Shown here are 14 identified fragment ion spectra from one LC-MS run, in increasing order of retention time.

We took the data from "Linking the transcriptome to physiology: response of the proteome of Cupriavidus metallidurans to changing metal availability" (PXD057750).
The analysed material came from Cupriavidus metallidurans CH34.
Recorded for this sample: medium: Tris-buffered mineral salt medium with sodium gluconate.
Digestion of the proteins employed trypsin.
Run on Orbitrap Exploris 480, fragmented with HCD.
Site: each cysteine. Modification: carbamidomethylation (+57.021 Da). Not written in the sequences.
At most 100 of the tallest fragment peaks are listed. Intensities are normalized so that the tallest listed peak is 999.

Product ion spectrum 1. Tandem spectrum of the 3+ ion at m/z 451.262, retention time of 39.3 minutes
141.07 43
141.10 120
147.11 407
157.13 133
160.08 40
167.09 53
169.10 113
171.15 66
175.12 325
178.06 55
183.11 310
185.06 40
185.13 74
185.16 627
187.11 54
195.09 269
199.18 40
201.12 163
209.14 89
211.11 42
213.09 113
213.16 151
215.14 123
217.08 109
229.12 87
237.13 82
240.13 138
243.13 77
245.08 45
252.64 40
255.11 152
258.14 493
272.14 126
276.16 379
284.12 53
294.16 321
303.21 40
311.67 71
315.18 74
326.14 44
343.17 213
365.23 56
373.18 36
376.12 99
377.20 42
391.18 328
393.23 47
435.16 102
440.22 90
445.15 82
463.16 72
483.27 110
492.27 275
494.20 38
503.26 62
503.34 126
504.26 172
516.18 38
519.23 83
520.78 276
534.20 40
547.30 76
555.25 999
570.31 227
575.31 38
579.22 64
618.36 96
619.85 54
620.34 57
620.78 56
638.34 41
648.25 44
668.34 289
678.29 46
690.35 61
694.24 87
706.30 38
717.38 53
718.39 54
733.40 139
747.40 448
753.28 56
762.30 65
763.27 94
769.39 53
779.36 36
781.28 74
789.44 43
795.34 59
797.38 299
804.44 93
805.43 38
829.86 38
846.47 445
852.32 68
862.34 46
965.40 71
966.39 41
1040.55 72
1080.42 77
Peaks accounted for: 175.12 -> y1, 185.16 -> a2, 213.16 -> b2, 294.16 -> VGH internal, 303.21 -> y2, 393.23 -> VVGH internal, 492.27 -> y8^2, 520.78 -> y9^2, 570.31 -> y10^2, 618.36 -> y5, 619.85 -> y11^2, 620.34 -> y11^2 13C, 747.40 -> y6, 846.47 -> y7, 1040.55 -> y9
Matches: {"LVVGHVEDSIKR": "99%"}
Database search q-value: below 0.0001

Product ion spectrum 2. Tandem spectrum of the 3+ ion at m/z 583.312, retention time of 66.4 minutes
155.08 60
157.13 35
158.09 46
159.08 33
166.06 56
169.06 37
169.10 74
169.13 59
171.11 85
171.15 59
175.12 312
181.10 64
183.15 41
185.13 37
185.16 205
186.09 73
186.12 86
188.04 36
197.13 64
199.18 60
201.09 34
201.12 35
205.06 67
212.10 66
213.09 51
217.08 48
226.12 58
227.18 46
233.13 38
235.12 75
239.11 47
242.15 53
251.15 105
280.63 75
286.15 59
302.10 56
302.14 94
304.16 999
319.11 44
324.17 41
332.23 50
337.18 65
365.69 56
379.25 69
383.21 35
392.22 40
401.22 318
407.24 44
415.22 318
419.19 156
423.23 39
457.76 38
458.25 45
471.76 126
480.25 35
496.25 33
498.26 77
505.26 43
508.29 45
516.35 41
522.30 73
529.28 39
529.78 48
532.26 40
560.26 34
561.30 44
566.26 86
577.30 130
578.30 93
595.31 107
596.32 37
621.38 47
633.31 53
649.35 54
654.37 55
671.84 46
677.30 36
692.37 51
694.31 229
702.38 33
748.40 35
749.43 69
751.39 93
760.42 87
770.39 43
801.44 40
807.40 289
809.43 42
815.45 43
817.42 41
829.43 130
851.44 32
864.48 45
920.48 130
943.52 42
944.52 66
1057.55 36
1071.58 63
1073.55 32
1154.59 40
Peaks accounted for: 158.09 -> y1-17, 175.12 -> y1, 286.15 -> y2-18, 304.16 -> y2, 379.25 -> a4, 407.24 -> b4, 415.22 -> b8^2, 471.76 -> b9^2, 508.29 -> b5, 577.30 -> y9^2, 595.31 -> b6, 692.37 -> b7, 801.44 -> a8, 829.43 -> b8
Matches: {"VGLHTSPHLIQFNER": "98%"}
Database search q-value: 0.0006

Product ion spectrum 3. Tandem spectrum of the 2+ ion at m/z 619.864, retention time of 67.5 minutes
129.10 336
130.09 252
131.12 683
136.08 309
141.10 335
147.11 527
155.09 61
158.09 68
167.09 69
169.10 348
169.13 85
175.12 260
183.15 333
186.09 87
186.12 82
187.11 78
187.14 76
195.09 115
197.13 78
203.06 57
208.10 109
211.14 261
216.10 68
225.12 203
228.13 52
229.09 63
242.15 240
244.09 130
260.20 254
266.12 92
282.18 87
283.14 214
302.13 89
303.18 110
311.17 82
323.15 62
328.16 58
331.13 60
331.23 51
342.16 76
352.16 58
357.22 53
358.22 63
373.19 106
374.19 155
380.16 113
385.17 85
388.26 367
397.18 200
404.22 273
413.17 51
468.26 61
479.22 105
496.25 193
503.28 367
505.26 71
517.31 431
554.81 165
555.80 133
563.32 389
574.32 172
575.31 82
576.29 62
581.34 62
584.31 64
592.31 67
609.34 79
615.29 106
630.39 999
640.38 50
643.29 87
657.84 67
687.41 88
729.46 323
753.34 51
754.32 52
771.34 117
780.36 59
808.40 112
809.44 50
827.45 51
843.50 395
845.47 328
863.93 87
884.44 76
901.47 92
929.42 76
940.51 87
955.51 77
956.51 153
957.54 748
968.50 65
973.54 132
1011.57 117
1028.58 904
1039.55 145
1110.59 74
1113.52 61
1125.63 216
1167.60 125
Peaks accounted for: 158.09 -> y1-17, 175.12 -> y1, 183.15 -> a2, 211.14 -> b2, 282.18 -> b3, 283.14 -> PAN internal, 303.18 -> y3, 328.16 -> NNV internal, 397.18 -> PANN internal, 404.22 -> y4, 496.25 -> PANNV internal, 517.31 -> y5, 554.81 -> y11-17^2, 563.32 -> y11^2, 581.34 -> a6, 592.31 -> b6-17, 609.34 -> b6, 630.39 -> y6, 729.46 -> y7, 843.50 -> y8, 957.54 -> y9, 1011.57 -> y10-17, 1028.58 -> y10, 1125.63 -> y11
Matches: {"LPANNVLLTGAR": "99%"}
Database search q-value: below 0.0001

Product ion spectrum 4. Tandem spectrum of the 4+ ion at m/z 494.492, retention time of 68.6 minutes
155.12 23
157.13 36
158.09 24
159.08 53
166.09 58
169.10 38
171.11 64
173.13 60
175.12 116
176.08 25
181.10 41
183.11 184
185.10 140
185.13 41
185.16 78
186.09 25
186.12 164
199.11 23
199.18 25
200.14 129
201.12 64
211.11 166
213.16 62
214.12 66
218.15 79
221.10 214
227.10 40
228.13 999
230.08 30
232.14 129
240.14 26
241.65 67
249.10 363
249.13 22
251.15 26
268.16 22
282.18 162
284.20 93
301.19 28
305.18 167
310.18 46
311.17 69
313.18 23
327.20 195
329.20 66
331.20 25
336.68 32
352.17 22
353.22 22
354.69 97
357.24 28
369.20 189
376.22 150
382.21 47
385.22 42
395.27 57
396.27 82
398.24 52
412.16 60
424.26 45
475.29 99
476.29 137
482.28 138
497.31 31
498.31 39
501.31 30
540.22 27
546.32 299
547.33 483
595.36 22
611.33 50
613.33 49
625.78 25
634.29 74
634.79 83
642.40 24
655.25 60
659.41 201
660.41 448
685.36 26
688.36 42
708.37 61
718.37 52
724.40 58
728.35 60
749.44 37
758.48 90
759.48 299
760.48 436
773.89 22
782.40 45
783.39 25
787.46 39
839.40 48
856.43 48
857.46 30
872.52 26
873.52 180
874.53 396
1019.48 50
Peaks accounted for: 158.09 -> y1-17, 175.12 -> y1, 185.10 -> y3^2, 221.10 -> a2, 232.14 -> y2, 241.65 -> y4^2, 249.10 -> b2, 352.17 -> y3-17, 354.69 -> y6^2, 369.20 -> y3, 412.16 -> b3, 482.28 -> y4, 540.22 -> b4, 611.33 -> y5, 625.78 -> b10-17^2, 634.29 -> b10^2, 634.79 -> b10^2 13C, 655.25 -> b5, 708.37 -> y6, 718.37 -> y12^2, 773.89 -> y13-17^2, 782.40 -> y13^2
Matches: {"(-17.03)-QHYQDLLRDDPELHGR": "99%"}
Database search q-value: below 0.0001
Further peaks fit a co-eluting peptide: INVLAVASAK, 2+, precursor 493.31. Ions: 218.15 -> y2, 228.13 -> b2, 305.18 -> y3, 327.20 -> b3, 376.22 -> y4, 475.29 -> y5, 546.32 -> y6, 659.41 -> y7, 758.48 -> y8, 872.52 -> y9

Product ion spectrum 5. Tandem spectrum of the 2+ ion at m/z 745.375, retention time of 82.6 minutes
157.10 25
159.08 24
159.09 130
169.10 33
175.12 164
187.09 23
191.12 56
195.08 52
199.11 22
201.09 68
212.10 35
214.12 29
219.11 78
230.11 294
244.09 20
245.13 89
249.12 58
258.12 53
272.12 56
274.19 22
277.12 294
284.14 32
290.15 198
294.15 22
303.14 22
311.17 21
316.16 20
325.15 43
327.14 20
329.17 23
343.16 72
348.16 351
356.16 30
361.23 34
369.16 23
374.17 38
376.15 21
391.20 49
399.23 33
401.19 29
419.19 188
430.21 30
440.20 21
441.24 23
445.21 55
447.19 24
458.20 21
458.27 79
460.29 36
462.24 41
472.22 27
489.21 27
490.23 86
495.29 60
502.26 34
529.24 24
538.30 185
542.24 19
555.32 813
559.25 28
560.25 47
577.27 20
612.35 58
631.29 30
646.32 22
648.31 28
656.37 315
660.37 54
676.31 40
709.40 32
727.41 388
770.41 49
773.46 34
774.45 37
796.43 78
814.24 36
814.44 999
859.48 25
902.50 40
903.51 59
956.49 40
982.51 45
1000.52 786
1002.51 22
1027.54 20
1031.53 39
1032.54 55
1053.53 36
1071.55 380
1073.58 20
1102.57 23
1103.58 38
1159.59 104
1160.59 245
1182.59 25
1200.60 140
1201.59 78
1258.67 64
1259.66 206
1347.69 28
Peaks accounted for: 159.08 -> SA internal, 159.09 -> imm. W, 175.12 -> y1, 191.12 -> AF-28 internal, 199.11 -> TP internal, 201.09 -> EA internal, 219.11 -> AF internal, 249.12 -> FE-28 internal, 258.12 -> AW internal, 274.19 -> y2, 277.12 -> FE internal, 290.15 -> b3, 348.16 -> AFE internal, 391.20 -> a4, 401.19 -> b4-18, 419.19 -> b4, 441.24 -> y4-17, 458.27 -> y4, 462.24 -> a5, 472.22 -> b5-18, 490.23 -> b5, 538.30 -> y5-17, 555.32 -> y5, 656.37 -> y6, 676.31 -> b6, 709.40 -> y7-18, 727.41 -> y7, 796.43 -> y8-18, 814.44 -> y8, 982.51 -> y9-18, 1000.52 -> y9, 1071.55 -> y10, 1182.59 -> y11-18, 1200.60 -> y11
Matches: {"AAFEAWSATPPSVR": "99%"}
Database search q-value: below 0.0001

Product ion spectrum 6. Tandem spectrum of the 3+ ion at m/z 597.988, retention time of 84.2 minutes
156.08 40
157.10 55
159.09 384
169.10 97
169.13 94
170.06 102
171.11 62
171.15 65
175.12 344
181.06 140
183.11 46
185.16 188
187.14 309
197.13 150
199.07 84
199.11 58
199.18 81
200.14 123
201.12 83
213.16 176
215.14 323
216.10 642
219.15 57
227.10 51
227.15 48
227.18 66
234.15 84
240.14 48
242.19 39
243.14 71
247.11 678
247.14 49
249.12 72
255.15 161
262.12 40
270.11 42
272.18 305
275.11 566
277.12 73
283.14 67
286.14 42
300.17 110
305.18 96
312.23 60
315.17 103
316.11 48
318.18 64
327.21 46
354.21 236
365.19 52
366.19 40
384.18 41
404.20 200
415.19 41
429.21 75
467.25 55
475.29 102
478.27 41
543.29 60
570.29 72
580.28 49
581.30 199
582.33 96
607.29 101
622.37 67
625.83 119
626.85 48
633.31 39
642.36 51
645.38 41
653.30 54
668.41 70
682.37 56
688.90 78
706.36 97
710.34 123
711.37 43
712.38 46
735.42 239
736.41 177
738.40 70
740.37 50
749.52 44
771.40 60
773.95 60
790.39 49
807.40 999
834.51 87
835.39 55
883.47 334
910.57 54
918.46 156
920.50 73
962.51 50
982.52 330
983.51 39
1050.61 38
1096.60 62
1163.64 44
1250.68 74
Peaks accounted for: 159.09 -> imm. W, 175.12 -> y1, 272.18 -> a2, 300.17 -> b2, 429.21 -> b3, 625.83 -> y12^2, 682.37 -> y13^2, 735.42 -> y6, 834.51 -> y7, 1163.64 -> y11, 1250.68 -> y12
Matches: {"WLEISGSGQVHPNVLR": "90%"}
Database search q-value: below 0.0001

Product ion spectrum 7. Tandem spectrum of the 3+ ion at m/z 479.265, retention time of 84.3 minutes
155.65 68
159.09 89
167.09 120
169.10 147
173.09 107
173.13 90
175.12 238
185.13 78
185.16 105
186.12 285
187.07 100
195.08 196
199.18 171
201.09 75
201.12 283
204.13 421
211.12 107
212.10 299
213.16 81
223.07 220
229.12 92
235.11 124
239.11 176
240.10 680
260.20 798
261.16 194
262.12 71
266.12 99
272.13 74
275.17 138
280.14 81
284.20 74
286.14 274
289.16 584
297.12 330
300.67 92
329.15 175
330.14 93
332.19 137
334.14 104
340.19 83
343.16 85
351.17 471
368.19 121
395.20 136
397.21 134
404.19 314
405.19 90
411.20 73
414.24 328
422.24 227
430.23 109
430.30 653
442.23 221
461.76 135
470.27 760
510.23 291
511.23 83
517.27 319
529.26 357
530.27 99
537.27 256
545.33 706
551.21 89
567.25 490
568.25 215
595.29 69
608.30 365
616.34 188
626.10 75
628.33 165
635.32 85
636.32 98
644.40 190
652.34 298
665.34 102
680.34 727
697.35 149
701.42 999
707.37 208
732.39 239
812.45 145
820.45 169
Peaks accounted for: 159.09 -> imm. W, 175.12 -> y1, 289.16 -> y3, 404.19 -> y4, 517.27 -> y5, 616.34 -> y6, 636.32 -> b6, 707.37 -> b7, 820.45 -> b8
Matches: {"WIGHAAALVLDGGR": "90%"}
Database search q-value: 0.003

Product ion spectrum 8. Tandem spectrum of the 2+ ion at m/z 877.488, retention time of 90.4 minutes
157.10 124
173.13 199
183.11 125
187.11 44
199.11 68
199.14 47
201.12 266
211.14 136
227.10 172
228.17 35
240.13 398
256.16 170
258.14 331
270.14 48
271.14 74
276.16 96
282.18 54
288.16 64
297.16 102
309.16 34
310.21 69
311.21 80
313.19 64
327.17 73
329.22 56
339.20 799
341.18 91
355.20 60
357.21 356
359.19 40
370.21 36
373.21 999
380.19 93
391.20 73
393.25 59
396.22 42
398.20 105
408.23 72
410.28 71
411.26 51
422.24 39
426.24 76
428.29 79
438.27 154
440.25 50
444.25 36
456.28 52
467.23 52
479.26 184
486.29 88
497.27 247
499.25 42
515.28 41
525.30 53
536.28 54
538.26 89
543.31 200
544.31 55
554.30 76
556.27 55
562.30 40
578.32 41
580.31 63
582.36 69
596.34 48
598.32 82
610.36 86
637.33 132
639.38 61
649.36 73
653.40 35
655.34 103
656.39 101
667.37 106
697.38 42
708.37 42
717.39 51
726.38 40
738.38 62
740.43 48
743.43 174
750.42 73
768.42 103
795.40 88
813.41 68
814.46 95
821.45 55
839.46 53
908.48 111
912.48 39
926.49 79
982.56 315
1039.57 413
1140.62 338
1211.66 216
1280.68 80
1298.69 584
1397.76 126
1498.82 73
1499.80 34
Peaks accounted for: 157.10 -> b2, 173.13 -> VT-28 internal, 183.11 -> VT-18 internal, 187.11 -> VS internal, 199.11 -> PE-28 internal, 201.12 -> VT internal, 211.14 -> IP internal, 227.10 -> PE internal, 228.17 -> a3, 240.13 -> PAA internal, 256.16 -> b3, 258.14 -> y2-18, 270.14 -> TVS-18 internal, 276.16 -> y2, 288.16 -> TVS internal, 297.16 -> GPAA internal, 327.17 -> ATGP internal, 329.22 -> a4, 339.20 -> b4-18, 355.20 -> y3-18, 357.21 -> b4, 359.19 -> TVSA internal, 373.21 -> y3, 438.27 -> b5-18, 440.25 -> PAASL internal, 456.28 -> b5, 486.29 -> y4, 497.27 -> PAASLG internal, 525.30 -> b6-18, 543.31 -> b6, 562.30 -> y12-17^2, 596.34 -> b7-18, 656.39 -> y6, 697.38 -> b8-18, 743.43 -> y7, 982.56 -> y10, 1039.57 -> y11, 1140.62 -> y12, 1211.66 -> b14, 1280.68 -> y14-18, 1298.69 -> y14, 1397.76 -> y15, 1498.82 -> y16
Matches: {"VGVTVSATGPAASLGIPEK": "99%"}
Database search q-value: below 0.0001

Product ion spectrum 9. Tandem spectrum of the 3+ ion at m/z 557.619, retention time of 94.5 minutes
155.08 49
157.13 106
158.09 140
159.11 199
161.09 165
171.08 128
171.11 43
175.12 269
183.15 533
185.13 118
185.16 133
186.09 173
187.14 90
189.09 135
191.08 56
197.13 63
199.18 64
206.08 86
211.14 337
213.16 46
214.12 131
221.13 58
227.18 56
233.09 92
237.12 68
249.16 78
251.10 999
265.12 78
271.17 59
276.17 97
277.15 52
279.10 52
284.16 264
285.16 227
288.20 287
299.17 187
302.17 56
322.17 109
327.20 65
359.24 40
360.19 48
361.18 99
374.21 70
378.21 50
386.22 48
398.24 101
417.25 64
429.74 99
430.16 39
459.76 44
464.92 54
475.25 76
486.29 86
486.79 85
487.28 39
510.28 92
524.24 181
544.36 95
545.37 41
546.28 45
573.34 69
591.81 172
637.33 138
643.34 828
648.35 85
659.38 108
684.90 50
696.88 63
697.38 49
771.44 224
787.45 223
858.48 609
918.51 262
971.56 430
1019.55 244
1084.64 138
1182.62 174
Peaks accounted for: 158.09 -> y1-17, 175.12 -> y1, 251.10 -> a2, 271.17 -> y2-17, 279.10 -> b2, 288.20 -> y2, 322.17 -> y5^2, 374.21 -> YPL internal, 386.22 -> y6^2, 417.25 -> y3, 459.76 -> y7^2, 464.92 -> y11^3, 475.25 -> PLYT internal, 510.28 -> y8^2, 591.81 -> y9^2, 643.34 -> y5, 648.35 -> y10^2, 696.88 -> y11^2, 771.44 -> y6, 918.51 -> y7, 1019.55 -> y8, 1182.62 -> y9
Matches: {"DYPLYTFKPEELR": "99%"}
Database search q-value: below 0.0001

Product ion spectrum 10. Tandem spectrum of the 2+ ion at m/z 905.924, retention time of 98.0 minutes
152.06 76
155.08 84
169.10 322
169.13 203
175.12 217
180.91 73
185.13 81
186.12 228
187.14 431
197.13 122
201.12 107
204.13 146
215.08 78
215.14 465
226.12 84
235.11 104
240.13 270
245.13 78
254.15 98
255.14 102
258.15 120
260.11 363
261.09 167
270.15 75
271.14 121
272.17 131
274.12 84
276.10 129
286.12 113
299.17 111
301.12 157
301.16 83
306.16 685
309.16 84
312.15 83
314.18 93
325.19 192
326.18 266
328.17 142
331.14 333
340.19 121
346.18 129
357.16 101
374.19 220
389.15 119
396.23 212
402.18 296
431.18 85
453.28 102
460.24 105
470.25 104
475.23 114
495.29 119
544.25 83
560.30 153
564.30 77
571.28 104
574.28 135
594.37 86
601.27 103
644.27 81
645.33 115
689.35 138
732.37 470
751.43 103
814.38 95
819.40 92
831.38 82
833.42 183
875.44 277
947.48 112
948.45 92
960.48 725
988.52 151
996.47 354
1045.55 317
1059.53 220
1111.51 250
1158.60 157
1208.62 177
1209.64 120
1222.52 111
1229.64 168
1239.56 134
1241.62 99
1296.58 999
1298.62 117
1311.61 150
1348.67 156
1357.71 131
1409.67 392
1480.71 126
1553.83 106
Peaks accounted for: 175.12 -> y1, 260.11 -> b3, 274.12 -> MAA internal, 299.17 -> LGQ internal, 306.16 -> y2, 331.14 -> b4, 374.19 -> a5, 402.18 -> b5, 732.37 -> y6, 833.42 -> y7, 996.47 -> y8, 1111.51 -> y9, 1222.52 -> y10-17, 1239.56 -> y10, 1296.58 -> y11, 1409.67 -> y12, 1480.71 -> y13
Matches: {"AGMAALGQDYTPLTDMR": "99%"}
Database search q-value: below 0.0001

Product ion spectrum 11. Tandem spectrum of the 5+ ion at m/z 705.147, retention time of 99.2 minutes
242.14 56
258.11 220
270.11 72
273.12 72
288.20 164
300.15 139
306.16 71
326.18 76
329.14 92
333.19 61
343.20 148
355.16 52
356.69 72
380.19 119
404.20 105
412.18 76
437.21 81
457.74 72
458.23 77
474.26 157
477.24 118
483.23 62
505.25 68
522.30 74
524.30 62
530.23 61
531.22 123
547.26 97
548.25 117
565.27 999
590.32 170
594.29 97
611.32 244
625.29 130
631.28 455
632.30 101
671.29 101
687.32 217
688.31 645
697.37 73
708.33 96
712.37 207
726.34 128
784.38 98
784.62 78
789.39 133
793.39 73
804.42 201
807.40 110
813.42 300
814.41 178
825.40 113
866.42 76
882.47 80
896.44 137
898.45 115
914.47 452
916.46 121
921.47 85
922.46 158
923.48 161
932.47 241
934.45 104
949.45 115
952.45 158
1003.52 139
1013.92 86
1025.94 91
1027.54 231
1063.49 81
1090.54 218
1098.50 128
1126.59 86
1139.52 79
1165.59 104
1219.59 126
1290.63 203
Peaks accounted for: 258.11 -> b3, 288.20 -> y2, 300.15 -> EGI internal, 306.16 -> y5^2, 356.69 -> y6^2, 380.19 -> LEH internal, 437.21 -> HGEL internal, 457.74 -> y8^2, 474.26 -> y4, 594.29 -> y5-17, 611.32 -> y5, 688.31 -> b19^3, 712.37 -> y6, 813.42 -> y7, 896.44 -> y8-18, 914.47 -> y8, 1027.54 -> y9
Matches: {"AEGIEVLEHTQASQVAHM(+15.99)DGEFVLTTTHGELR": "90%"}
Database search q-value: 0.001

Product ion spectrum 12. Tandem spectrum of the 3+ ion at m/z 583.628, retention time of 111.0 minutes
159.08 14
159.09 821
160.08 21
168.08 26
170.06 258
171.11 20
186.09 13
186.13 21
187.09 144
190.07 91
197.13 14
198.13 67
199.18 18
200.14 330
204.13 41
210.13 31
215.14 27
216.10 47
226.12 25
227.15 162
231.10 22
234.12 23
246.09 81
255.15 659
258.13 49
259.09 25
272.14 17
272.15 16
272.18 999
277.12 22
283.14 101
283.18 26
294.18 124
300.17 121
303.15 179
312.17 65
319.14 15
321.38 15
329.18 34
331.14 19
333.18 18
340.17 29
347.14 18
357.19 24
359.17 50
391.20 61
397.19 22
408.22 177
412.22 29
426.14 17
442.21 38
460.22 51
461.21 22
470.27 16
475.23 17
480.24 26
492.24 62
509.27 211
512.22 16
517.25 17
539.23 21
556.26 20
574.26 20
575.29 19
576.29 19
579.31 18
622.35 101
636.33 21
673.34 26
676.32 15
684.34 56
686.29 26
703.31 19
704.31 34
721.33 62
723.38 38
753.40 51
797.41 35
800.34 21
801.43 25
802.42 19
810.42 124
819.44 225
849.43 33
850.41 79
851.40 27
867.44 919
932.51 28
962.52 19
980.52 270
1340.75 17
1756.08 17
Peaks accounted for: 204.13 -> y2, 333.18 -> y3, 480.24 -> y4, 579.31 -> y5, 636.33 -> y6, 723.38 -> y7, 800.34 -> b7, 819.44 -> y8-17, 932.51 -> y9-17
Matches: {"QEADQVEILSGVFEGK": "90%"}
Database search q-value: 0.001
Further peaks fit a co-eluting peptide: WLGGMLTNFK, 2+, precursor 583.80. Ions: 294.18 -> y2, 300.17 -> b2, 408.22 -> y3, 509.27 -> y4, 622.35 -> y5, 753.40 -> y6, 810.42 -> y7, 867.44 -> y8, 980.52 -> y9

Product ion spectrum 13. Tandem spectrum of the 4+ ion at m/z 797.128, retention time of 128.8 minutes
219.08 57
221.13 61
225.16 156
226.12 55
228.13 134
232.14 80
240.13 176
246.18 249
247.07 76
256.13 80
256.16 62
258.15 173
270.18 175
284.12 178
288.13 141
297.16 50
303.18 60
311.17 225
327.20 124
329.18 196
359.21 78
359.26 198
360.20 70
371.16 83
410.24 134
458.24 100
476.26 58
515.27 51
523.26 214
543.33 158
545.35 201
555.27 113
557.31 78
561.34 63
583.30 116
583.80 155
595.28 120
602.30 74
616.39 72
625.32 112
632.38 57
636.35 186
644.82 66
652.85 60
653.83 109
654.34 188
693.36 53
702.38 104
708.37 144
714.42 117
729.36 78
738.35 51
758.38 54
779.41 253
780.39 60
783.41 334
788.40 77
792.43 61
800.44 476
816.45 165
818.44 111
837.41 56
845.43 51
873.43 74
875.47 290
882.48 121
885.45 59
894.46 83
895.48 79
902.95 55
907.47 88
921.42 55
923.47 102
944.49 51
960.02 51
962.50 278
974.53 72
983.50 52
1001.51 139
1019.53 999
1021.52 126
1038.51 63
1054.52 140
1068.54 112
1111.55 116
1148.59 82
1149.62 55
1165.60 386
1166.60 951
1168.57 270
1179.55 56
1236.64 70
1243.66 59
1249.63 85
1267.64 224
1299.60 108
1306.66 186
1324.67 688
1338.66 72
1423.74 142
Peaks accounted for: 232.14 -> y2, 256.16 -> b3, 327.20 -> b4, 360.20 -> y3, 523.26 -> y4, 583.30 -> y10^2, 583.80 -> y10^2 13C, 636.35 -> y5, 693.36 -> b8, 783.41 -> y6, 792.43 -> b9, 882.48 -> y7, 895.48 -> a10, 923.47 -> b10, 1054.52 -> b11, 1068.54 -> y9, 1111.55 -> b12, 1148.59 -> y10-17, 1165.60 -> y10, 1168.57 -> b13, 1236.64 -> y11, 1299.60 -> b14
Matches: {"ALAAGAHTVMMGGMFSGTEEAPGEVFLYQGR": "99%"}
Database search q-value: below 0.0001

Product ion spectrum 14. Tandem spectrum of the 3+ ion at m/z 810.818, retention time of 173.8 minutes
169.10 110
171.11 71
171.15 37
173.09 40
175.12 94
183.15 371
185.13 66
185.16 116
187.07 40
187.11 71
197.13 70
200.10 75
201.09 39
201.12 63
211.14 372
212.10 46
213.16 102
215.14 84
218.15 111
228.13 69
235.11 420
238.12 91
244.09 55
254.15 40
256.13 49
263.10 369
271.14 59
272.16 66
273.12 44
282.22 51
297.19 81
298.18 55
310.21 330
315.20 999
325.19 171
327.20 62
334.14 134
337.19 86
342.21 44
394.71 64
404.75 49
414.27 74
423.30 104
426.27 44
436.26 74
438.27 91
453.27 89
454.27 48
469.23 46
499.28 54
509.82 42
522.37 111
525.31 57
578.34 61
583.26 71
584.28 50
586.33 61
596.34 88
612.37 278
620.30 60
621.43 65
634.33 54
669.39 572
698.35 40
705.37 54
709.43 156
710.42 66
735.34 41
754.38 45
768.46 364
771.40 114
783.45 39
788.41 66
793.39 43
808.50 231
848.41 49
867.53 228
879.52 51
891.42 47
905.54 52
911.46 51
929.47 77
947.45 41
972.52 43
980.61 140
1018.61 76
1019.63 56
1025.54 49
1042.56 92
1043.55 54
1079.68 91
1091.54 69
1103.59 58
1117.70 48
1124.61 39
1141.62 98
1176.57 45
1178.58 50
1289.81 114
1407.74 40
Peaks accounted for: 169.10 -> AP internal, 183.15 -> PI-28 internal, 185.13 -> AI internal, 185.16 -> IV-28 internal, 197.13 -> VP internal, 201.12 -> y2-17, 211.14 -> PI internal, 213.16 -> IV internal, 218.15 -> y2, 228.13 -> IN internal, 235.11 -> a2, 238.12 -> GPT-18 internal, 254.15 -> VGP internal, 256.13 -> GPT internal, 263.10 -> b2, 272.16 -> LSA internal, 297.19 -> y3-18, 298.18 -> y3-17, 310.21 -> IVP internal, 315.20 -> y3, 325.19 -> PIN internal, 334.14 -> b3, 414.27 -> y4, 423.30 -> IVPL internal, 438.27 -> PINL internal, 522.37 -> PLVLV internal, 525.31 -> PINLS internal, 596.34 -> PINLSA internal, 612.37 -> y6, 621.43 -> PLVLVV internal, 669.39 -> y7, 754.38 -> b7-17, 768.46 -> y8, 771.40 -> b7, 867.53 -> y9, 911.46 -> b9-18, 929.47 -> b9, 980.61 -> y10, 1025.54 -> b10-17, 1042.56 -> b10, 1079.68 -> y11, 1124.61 -> b11-17, 1141.62 -> b11, 1289.81 -> y13
Matches: {"DFAPINLSAIVPLVLVVGPTVPAK": "99%"}
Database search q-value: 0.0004